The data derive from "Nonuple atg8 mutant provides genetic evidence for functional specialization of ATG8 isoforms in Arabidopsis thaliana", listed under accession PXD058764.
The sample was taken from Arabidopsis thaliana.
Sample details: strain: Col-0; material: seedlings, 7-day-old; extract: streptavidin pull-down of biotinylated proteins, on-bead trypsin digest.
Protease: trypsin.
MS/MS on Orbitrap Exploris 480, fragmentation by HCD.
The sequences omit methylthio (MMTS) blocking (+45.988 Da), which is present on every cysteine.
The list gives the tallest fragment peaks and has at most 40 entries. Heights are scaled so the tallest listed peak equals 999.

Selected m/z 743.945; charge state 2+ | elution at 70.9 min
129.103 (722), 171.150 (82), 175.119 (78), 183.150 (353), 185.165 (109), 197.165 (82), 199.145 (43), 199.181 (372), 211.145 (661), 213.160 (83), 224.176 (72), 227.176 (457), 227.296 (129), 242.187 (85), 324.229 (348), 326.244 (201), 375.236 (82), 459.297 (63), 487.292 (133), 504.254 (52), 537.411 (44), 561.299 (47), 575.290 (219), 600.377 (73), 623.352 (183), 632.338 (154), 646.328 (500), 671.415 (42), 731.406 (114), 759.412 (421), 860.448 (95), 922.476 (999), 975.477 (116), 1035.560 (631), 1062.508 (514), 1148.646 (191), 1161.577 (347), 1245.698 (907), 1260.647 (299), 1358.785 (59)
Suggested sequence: KLPLIYLAANSGAR
Assignment confidence: high
Modifications: none | Explained intensity: 67% | Bonds covered: 10 of 13 | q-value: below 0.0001 | Precursor neutral mass: 1485.875 Da | Order not fixed by the main ion series: N10-A13
Fragment matches: y1 (175.12), internal LP-CO (183.15), internal LI-CO (199.18), internal LP (211.15), b2-H2O (224.18), internal LI (227.18), b2 (242.19), internal LPL (324.23), internal PLIY (487.29), y5 (504.25), y6 (575.29), internal PLIYL (600.38), y12 2+ (623.35), y7 (646.33), internal PLIYLA (671.42), y8 (759.41), y9 (922.48), y10 (1035.56), y11 (1148.65), y12 (1245.70), y13 (1358.79)